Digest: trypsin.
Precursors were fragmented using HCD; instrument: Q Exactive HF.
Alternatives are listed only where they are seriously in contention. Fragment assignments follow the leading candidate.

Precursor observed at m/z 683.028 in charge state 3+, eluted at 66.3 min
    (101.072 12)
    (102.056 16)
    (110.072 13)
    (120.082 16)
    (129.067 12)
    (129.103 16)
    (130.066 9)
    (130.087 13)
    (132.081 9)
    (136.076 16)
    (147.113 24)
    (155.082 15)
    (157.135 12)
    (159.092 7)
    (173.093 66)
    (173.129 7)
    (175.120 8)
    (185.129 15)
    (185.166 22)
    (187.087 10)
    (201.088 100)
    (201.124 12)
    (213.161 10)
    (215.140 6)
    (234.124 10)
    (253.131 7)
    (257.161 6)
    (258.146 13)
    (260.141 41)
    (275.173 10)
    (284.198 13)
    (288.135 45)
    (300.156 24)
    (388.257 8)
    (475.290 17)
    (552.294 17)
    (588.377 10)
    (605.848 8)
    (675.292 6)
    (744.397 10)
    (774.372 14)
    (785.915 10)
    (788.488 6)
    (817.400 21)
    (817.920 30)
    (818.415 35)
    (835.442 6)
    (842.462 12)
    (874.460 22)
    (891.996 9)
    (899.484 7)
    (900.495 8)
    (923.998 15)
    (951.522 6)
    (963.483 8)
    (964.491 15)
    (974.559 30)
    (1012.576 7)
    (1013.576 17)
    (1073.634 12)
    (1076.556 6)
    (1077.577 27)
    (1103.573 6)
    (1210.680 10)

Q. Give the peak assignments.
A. 101.072 -> Imm-Q | 102.056 -> Imm-E | 110.072 -> Imm-H | 129.103 -> y1-H2O | 130.087 -> y1-NH3 | 136.076 -> Imm-Y | 147.113 -> y1 | 173.093 -> a2 | 173.129 -> internal-TV-CO | 185.166 -> internal-VI-CO | 201.088 -> b2 | 201.124 -> internal-TV | 213.161 -> internal-VI | 257.161 -> y2-H2O | 258.146 -> y2-NH3 | 275.173 -> y2 | 300.156 -> b3 | 388.257 -> y3 | 475.290 -> y4 | 588.377 -> y5 | 605.848 -> y11++ | 744.397 -> y13++ | 785.915 -> y14-CH4SO++ | 788.488 -> y7 | 817.920 -> y14++ | 818.415 -> y14++ isotope | 842.462 -> y15-CH4SO++ | 874.460 -> y15++ | 891.996 -> y16-CH4SO++ | 900.495 -> y8-NH3 | 923.998 -> y16++ | 974.559 -> y9 | 1073.634 -> y10 | 1210.680 -> y11

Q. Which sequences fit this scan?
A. AEVIM[Oxidation]NYHVGETVLSLQK
Chance of being right: 0.99

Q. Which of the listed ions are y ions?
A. y1, y2, y3, y4, y5, y7, y9, y10, y11, y13, y14, y15 and y16.

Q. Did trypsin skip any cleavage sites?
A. No missed cleavages.

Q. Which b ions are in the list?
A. b2 and b3.